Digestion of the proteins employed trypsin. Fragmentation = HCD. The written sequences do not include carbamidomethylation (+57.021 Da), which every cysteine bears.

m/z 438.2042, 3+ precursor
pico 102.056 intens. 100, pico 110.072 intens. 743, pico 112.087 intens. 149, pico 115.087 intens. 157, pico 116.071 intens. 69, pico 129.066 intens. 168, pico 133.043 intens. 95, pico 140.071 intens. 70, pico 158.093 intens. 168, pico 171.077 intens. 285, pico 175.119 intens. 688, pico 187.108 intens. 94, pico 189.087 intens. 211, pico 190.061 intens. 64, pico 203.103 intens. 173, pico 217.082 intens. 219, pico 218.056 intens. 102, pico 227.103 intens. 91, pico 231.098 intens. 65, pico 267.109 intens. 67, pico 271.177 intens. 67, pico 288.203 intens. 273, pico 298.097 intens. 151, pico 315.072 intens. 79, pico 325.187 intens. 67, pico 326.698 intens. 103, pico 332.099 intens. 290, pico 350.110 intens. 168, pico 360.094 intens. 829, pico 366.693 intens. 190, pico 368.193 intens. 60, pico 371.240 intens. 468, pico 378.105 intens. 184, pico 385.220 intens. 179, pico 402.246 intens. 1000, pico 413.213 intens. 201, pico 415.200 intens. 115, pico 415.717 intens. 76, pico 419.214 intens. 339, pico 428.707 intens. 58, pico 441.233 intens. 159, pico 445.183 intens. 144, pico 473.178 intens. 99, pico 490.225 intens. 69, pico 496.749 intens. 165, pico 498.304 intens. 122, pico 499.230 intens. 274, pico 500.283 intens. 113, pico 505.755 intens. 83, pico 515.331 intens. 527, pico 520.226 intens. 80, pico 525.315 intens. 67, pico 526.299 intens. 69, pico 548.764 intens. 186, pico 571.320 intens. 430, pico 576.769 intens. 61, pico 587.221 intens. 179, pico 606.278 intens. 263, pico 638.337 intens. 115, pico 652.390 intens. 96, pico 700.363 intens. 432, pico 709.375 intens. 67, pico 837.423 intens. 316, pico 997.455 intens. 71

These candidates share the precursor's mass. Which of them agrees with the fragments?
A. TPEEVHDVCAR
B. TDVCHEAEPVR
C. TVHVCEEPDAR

TDVCHEAEPVR, option B. b and y ion matches: 3 for A, 12 for B and 2 for C.

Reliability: 0.99
Ions assigned:
mz,ion
110.07,immonium H
175.12,y1
371.24,y3
700.36,y6
571.32,y5
419.21,y7++
837.42,y7
499.23,y8++
606.28,y10++
217.08,b2
189.09,a2
548.76,y9++
158.09,y1-NH3
112.09,immonium R-NH3
500.28,y4
102.06,immonium E
133.04,immonium C(cam)
997.46,y8
490.23,y8-H2O++